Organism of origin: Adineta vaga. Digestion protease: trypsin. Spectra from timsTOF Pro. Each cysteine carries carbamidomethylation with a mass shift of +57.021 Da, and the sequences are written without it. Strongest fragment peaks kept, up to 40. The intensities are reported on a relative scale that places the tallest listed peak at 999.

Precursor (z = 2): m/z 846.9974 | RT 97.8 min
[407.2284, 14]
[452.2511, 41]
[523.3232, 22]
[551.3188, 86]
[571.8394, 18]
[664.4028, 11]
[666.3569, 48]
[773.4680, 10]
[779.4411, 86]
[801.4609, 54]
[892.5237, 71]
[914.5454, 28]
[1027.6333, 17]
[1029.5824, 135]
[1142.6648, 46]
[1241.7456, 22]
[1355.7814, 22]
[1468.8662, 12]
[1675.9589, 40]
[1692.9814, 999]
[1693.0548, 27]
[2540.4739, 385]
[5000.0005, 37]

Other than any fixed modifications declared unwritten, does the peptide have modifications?
Yes. Modification list: cyclisation to pyroglutamate on the N-terminus.

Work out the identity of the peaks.
y5+: 666.3569
y6+ +I: 779.4411
y7+ +I: 892.5237
y8+ +H: 1029.5824
y9+ +L: 1142.6648
y9++: 571.8394
y11+ +NV: 1355.7814
y12+ +L: 1468.8662
b4+: 452.2511
b5+ +V: 551.3188
b6+ +L: 664.4028
b7+ +H: 801.4609
b8+ +I: 914.5454
b9+ +I: 1027.6333
a5+: 523.3232
a7+: 773.4680
precursor+: 1692.9814

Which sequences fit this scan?
(-17.03)-QLLNVLHIITLYNR (prob. 99%)

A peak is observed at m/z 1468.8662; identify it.
m/z 1468.8662 corresponds to y12+, i.e. the last 12 residues (LNVLHIITLYNR), charge 1+.

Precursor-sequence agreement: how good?
The deviation from the calculated m/z of 846.9934 is +4.7 ppm.